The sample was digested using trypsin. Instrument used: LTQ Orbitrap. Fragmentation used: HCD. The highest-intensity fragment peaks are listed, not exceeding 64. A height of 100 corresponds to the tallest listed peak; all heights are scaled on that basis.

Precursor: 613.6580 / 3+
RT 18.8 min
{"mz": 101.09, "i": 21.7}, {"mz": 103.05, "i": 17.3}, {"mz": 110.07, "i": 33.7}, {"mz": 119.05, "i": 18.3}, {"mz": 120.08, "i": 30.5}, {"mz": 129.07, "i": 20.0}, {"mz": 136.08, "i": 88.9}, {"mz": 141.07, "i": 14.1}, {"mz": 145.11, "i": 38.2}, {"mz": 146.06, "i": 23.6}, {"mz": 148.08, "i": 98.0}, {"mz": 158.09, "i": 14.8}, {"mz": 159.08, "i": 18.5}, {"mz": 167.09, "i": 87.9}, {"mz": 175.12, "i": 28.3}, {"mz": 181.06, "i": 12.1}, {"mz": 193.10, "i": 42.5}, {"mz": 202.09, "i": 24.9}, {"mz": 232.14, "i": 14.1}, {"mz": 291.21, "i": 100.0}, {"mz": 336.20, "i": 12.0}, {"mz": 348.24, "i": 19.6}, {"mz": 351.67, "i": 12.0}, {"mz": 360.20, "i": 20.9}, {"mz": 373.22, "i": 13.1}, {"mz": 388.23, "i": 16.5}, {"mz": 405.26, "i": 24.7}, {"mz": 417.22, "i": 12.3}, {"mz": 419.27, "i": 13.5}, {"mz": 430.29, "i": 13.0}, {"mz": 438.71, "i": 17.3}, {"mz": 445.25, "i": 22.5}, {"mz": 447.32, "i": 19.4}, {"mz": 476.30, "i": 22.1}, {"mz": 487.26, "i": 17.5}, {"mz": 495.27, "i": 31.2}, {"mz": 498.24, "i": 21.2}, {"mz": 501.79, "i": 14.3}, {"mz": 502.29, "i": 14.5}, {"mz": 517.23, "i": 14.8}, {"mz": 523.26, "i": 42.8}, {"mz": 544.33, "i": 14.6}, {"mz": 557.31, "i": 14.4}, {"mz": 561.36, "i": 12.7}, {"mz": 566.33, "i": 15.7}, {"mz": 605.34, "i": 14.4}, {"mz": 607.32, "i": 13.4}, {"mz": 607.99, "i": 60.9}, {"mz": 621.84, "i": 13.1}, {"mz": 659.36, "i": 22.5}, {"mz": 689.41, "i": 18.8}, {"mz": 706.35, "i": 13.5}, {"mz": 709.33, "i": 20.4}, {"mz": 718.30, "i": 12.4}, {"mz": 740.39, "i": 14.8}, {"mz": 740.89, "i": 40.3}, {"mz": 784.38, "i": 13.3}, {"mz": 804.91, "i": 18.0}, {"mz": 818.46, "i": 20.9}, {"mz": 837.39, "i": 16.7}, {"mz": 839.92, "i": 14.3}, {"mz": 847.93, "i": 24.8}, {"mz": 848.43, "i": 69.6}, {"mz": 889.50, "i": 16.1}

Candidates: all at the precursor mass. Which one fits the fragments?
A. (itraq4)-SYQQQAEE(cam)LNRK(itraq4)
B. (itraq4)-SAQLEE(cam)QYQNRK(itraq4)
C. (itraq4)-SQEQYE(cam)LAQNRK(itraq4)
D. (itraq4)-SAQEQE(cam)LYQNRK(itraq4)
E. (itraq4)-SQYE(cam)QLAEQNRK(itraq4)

The peptide is (itraq4)-SQYE(cam)QLAEQNRK(itraq4) (E). Matches among the b and y ions: 6 for A, 6 for B, 7 for C, 5 for D and 14 for E.

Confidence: fairly high
Ion assignments:
ion	m/z
immonium Y	136.08
whole tag	145.11
b1+	232.14
y1+	291.21
b2+	360.20
y2-NH3+	430.29
y6++	445.25
y2+	447.32
a3+	495.27
y7++	501.79
y7++ isotope	502.29
b3+	523.26
y3-NH3+	544.33
y8-NH3++	557.31
y3+	561.36
p-NH3+++	607.99
y4+	689.41
b4+	709.33
y10++	740.39
y5+	818.46
b5+	837.39
y6+	889.50